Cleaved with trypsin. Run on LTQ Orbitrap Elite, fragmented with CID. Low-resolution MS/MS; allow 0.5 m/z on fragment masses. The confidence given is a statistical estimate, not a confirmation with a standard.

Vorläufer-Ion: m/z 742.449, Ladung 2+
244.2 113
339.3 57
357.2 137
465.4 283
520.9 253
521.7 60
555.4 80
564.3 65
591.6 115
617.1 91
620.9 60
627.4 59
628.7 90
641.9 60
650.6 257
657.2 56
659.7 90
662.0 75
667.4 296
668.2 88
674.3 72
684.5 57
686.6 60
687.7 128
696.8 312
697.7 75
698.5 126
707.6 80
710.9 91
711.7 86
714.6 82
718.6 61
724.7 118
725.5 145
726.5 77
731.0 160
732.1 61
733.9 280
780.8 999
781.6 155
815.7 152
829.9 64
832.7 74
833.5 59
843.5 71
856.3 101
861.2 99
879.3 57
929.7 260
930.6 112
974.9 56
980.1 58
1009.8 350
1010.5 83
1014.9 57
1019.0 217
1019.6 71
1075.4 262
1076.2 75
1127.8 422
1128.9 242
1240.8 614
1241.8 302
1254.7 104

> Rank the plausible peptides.
1. KVEPTPPPPAIIPK (0.99)

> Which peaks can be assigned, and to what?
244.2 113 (y2)
339.3 57 (?)
357.2 137 (b3 or y3)
465.4 283 (y9 2+)
520.9 253 (?)
521.7 60 (?)
555.4 80 (b5)
564.3 65 (?)
591.6 115 (?)
617.1 91 (?)
620.9 60 (?)
627.4 59 (?)
628.7 90 (?)
641.9 60 (?)
650.6 257 (?)
657.2 56 (?)
659.7 90 (?)
662.0 75 (?)
667.4 296 (?)
668.2 88 (?)
674.3 72 (?)
684.5 57 (?)
686.6 60 (?)
687.7 128 (?)
696.8 312 (?)
697.7 75 (?)
698.5 126 (?)
707.6 80 (?)
710.9 91 (?)
711.7 86 (?)
714.6 82 (?)
718.6 61 (y7-NH3)
724.7 118 (?)
725.5 145 (?)
726.5 77 (?)
731.0 160 (?)
732.1 61 (?)
733.9 280 (?)
780.8 999 (?)
781.6 155 (?)
815.7 152 (?)
829.9 64 (?)
832.7 74 (y8)
833.5 59 (?)
843.5 71 (?)
856.3 101 (?)
861.2 99 (?)
879.3 57 (?)
929.7 260 (y9)
930.6 112 (y9 iso1)
974.9 56 (?)
980.1 58 (?)
1009.8 350 (?)
1010.5 83 (?)
1014.9 57 (?)
1019.0 217 (?)
1019.6 71 (?)
1075.4 262 (?)
1076.2 75 (?)
1127.8 422 (y11)
1128.9 242 (y11 iso1)
1240.8 614 (b12)
1241.8 302 (b12 iso1)
1254.7 104 (?)

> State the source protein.
Immunoglobulin-blocking virulence protein (MHJ_0614, Q4A973, Mesomycoplasma hyopneumoniae), residues 105 to 118.